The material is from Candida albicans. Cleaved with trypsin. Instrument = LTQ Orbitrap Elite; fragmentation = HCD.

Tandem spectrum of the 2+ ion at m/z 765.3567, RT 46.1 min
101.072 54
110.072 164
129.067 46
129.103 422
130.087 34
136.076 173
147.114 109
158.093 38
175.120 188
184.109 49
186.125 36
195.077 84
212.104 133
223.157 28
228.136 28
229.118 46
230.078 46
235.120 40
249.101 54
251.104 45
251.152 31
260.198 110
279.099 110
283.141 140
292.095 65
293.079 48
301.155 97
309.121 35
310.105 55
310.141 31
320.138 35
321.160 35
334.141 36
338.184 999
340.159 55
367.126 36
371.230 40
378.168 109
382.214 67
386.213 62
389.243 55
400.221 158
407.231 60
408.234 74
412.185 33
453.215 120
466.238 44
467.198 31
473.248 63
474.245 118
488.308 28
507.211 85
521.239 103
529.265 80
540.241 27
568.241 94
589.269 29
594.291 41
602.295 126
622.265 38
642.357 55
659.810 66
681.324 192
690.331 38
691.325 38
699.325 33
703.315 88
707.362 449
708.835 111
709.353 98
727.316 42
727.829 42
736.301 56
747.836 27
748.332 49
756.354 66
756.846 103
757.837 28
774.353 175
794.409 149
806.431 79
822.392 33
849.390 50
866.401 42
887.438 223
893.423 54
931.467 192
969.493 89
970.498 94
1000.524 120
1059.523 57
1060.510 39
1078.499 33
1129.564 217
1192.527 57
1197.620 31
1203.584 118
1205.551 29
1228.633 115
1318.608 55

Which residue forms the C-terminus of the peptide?
It is arginine (R).

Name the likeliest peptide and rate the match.
* NPDGSQHIIDDYR (very strong)

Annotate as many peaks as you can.
y2 = 338.184; y5 = 681.324; y7 = 931.467; y1 = 175.120; Imm-Y = 136.076; Imm-H = 110.072; y6 = 794.409; b2 = 212.104; y10++ = 602.295; y3 = 453.215; y10 = 1203.584; parent-NH3++ = 756.846; y4 = 568.241; internal-IDDY = 507.211; b2-NH3 = 195.077; parent-H2O++ = 756.354; y11++ = 659.810; y8 = 1059.523; b11 = 1192.527; b7 = 736.301; b3-NH3 = 310.105; y11 = 1318.608; Imm-Q = 101.072; b8 = 849.390; a2 = 184.109; y7++ = 466.238; internal-PDGSQH = 622.265; y1-NH3 = 158.093; b4-NH3 = 367.126; y2-NH3 = 321.160; b3-H2O = 309.121; y12-H2O++ = 699.325
Apparently also in the isolation window: GASDGGLYVPHSPNR [z=2] - b2 = 129.067; y4 = 473.248; y6 = 707.362; y7 = 806.431; y8 = 969.493